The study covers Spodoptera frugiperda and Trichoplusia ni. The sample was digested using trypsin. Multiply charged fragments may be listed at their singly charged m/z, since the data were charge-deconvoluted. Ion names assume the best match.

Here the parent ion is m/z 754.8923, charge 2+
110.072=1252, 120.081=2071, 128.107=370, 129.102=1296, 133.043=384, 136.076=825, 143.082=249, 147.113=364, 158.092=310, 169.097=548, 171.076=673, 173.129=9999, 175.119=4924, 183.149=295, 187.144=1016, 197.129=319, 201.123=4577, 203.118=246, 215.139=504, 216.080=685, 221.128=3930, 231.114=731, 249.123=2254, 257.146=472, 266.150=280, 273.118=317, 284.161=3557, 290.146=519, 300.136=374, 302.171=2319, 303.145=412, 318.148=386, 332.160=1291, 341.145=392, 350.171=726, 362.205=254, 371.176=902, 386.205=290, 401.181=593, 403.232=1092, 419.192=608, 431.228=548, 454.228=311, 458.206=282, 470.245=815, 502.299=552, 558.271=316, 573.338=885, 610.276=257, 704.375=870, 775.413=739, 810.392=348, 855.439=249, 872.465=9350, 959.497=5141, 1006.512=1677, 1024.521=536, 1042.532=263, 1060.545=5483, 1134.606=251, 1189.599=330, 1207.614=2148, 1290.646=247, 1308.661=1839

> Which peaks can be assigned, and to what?
175.119 (y1); 290.146 (y2); 403.232 (y3); 502.299 (y4); 573.338 (y5); 704.375 (y6); 775.413 (y7); 872.465 (y8); 959.497 (y9); 1060.545 (y10); 1207.614 (y11); 1308.661 (y12); 201.123 (b2); 302.171 (b3); 158.092 (y1-NH3); 273.118 (y2-NH3); 386.205 (y3-NH3); 855.439 (y8-NH3); 1042.532 (y10-H2O); 1189.599 (y11-H2O); 1290.646 (y12-H2O); 284.161 (b3-H2O); 431.228 (b4-H2O); 173.129 (a2); 169.097 (int(PA)); 187.144 (int(IT-CO)); 197.129 (int(IT-H2O)); 215.139 (int(IT)); 221.128 (int(TF-CO)); 231.114 (int(TF-H2O)); 249.123 (int(TF)); 300.136 (int(PAM)); 332.160 (int(TFT-H2O)); 350.171 (int(TFT)); 362.205 (int(ITF)); 371.176 (int(PAMA)); 470.245 (int(PAMAV)); 120.081 (immonium F)

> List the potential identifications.
SITFTSPAMAVIDR 99%

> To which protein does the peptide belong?
Uncharacterized protein LOC118275337 (LOC118275337, A0A9R0DDE1, Spodoptera frugiperda), residues 1604 to 1617; the same sequence is also encoded elsewhere (other genes: 2).